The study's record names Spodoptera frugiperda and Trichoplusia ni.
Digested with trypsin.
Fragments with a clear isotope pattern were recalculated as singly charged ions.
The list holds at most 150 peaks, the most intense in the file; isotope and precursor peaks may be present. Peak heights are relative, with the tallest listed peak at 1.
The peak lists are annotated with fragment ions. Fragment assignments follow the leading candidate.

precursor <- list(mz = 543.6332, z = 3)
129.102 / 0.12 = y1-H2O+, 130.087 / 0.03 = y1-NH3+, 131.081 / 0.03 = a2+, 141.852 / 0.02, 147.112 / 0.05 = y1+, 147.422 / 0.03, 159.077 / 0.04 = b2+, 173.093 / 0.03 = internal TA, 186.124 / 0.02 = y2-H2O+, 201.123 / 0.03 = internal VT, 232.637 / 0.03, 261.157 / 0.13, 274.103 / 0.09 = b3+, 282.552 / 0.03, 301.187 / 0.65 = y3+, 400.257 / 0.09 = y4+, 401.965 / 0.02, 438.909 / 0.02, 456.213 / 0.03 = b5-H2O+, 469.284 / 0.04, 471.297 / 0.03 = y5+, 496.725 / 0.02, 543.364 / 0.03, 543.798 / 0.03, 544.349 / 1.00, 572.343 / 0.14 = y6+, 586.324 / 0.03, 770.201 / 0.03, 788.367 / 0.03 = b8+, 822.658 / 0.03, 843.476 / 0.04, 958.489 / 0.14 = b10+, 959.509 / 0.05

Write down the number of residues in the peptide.
Residue count: 17.

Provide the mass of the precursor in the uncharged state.
(m/z − 1.00728) × 3 = 1627.878 Da.

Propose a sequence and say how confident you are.
* TGDVTKGELGVTAVPGK, probability 99%

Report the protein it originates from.
Putative hydroxypyruvate isomerase (LOC118277921, A0A9R0DGU7, Spodoptera frugiperda), residues 63 to 79 (shared; other genes: 2).

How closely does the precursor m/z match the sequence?
Theoretical m/z = 543.6333, thus error = -0.2 ppm.

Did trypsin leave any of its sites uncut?
The missed-cleavage count is 1, with no cut after K6.